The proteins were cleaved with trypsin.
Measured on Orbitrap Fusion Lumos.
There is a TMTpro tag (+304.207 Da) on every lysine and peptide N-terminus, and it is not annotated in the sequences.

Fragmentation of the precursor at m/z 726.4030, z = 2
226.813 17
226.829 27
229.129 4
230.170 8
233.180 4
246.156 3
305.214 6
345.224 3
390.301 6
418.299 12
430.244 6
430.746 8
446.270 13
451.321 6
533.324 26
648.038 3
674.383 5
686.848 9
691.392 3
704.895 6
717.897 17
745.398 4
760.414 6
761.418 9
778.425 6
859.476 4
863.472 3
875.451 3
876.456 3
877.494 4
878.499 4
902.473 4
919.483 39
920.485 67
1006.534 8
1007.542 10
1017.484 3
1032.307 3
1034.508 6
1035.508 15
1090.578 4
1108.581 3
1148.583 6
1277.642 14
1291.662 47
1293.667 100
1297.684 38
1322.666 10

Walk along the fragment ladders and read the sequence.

The precursor ion (m/z 726.4030, charge 2+) has a neutral mass of 1450.791 Da.

The y ions, taken from the C-terminus, build up from water plus a proton (19.018):
y2 246.156: +227.138 = maybe A + R, or L/I + N, or Q + V; order not shown
y3 345.224: +99.068 = V
y4 446.270: +101.046 = T
y6 674.383: +228.113 = maybe D + L/I, or E + V, or M + P; order not shown
y7 761.418: +87.035 = S
y9 919.483: +158.065 = maybe A + S, or G + T; order not shown
y10 1034.508: +115.025 = D
Taking the last y ion from MH+ leaves 417.29 = L/I with the terminal +304.21

We read the b series from the N-terminus, starting from a proton (1.007):
b1 418.299: +417.292 = L/I with the terminal +304.21
b2 533.324: +115.025 = D
b4 691.392: +158.068 = maybe A + S, or G + T; order not shown
b5 778.425: +87.033 = S
b6 877.494: +99.069 = V
b7 1006.534: +129.040 = E

These singly charged ions give only part of the sequence: LD[158.068 Da]SVETV[227.138 Da]. Each L may be isoleucine.

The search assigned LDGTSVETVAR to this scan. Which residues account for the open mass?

158.068 Da is GT, whose residues add up to 158.069.
227.138 Da is AR, whose residues add up to 227.138.
Total: 1450.795 Da calculated, 1450.791 Da from the precursor.

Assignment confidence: 99%
Fragment assignments: [(229.13, "y2-NH3"), (246.16, "y2"), (305.21, "whole tag"), (345.22, "y3"), (390.30, "a1"), (418.30, "b1"), (446.27, "y4"), (533.32, "b2"), (674.38, "y6"), (691.39, "b4"), (717.90, "parent-NH3++"), (760.41, "b5-H2O"), (761.42, "y7"), (778.43, "b5"), (859.48, "b6-H2O"), (877.49, "b6"), (919.48, "y9"), (1006.53, "b7"), (1017.48, "y10-NH3"), (1034.51, "y10")]